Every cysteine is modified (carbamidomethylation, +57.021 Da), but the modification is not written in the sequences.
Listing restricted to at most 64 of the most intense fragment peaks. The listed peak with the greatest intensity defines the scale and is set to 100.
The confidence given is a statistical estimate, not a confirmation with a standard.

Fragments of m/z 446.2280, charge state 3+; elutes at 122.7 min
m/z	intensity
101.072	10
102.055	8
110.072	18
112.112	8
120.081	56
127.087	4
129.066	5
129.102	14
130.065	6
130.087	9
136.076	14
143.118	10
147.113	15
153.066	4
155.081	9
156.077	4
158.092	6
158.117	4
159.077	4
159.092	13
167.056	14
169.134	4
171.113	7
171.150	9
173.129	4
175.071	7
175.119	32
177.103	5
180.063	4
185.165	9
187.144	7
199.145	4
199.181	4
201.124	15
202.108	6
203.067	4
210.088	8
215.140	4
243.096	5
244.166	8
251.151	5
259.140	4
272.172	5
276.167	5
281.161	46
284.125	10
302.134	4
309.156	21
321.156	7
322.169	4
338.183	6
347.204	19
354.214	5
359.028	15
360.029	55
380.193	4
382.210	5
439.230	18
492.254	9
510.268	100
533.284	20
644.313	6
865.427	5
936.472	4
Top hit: DSVVAGFQWATR - 0.99
Molecular formula: C60H89N17O18
Mass error: +3.8 ppm
Cleavages seen: 8 of 11
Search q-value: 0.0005
Organism: Caenorhabditis elegans
Measured neutral mass: 1335.662 Da
Identified fragments:
- Imm-Q, 101.072
- Imm-F, 120.081
- y1-NH3, 158.092
- Imm-W, 159.092
- a2, 175.071
- y1, 175.119
- b2, 203.067
- y2-NH3, 259.140
- y2, 276.167
- b3-H2O, 284.125
- b3, 302.134
- y5-H2O 2+, 322.169
- y3, 347.204
- y4, 533.284
- y5-NH3, 644.313
- y7, 865.427
- y8, 936.472

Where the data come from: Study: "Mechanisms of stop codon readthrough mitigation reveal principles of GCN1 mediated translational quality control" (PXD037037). Species in the dataset: Caenorhabditis elegans and Homo sapiens. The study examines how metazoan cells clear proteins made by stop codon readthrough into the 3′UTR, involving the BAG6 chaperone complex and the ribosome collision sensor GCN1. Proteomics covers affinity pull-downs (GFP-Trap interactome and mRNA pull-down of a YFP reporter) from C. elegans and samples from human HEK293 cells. Proteolysis was carried out with trypsin. The fragmentation method was HCD, and the measurements were made on Q Exactive HF.